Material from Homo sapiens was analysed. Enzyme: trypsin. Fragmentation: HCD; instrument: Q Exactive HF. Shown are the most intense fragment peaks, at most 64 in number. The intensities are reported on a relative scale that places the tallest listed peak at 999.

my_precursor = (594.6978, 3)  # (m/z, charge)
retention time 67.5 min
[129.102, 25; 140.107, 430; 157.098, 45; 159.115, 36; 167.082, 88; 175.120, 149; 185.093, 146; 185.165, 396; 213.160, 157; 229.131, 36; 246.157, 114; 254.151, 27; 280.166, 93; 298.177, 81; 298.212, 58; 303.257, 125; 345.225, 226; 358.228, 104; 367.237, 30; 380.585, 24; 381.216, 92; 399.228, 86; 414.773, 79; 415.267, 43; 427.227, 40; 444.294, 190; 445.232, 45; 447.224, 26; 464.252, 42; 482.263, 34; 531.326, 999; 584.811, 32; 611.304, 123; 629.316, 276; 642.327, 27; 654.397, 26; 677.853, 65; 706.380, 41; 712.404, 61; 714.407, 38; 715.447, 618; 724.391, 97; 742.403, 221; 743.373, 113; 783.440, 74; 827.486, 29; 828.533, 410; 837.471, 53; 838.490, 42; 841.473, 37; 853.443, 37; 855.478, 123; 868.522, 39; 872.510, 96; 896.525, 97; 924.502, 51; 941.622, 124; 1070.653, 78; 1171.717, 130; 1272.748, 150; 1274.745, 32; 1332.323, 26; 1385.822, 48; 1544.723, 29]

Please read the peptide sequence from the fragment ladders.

Neutral mass 1781.072 Da (precursor m/z 594.6978, 3+).

y series read C-terminus first; origin at water plus a proton (19.018):
y1 175.120: +156.102 = R
y2 246.157: +71.037 = A
y3 345.225: +99.068 = V
y4 444.294: +99.069 = V
y5 531.326: +87.032 = S
y ion 715.447: +184.121 = perhaps A + L/I (order unknown)
y ion 828.533: +113.086 = L/I
y ion 941.622: +113.089 = L/I
y ion 1070.653: +129.031 = E
y ion 1171.717: +101.064 = T
y ion 1272.748: +101.031 = T
Step from the final y ion to the whole peptide (MH+): 509.33 = unidentified residues

The b ladder begins at 1.007 (a proton) and is read from the N-terminus:
b2 213.160: +212.153 = perhaps L/I + V (order unknown)
b ion 841.473: +628.313 = unidentified residues

From b 213.160, y 1272.748 and the neutral mass: 297.18 = unidentified residues

These singly charged ions give only part of the sequence: <gap 212.153><gap 297.18>TTELL<gap 184.121>SVVAR. Any L could be I.

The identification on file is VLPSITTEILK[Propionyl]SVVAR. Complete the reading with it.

VL weighs 212.152, for the gap of 212.153.
PSI weighs 297.169, for the gap of 297.18.
K[Propionyl] weighs 184.121, for the gap of 184.121.
Total: 1781.066 Da calculated, 1781.072 Da from the precursor.

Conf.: highly likely
Fragment ions:
y1 175.120
y2 246.157
y3 345.225
y4 444.294
y5 531.326
y6 715.447
y6++ 358.228
y7 828.533
y7++ 414.773
y8 941.622
y9 1070.653
y10 1171.717
y11 1272.748
b2 213.160
b8 841.473
y2-NH3 229.131
a2 185.165
int(PS-CO) 157.098
int(PS-H2O) 167.082
int(PS) 185.093
int(LPS-H2O) 280.166
int(LPS) 298.177
int(LK[Propionyl]) 298.212
int(PSIT) 399.228
int(ITTE) 445.232
int(PSITTE) 629.316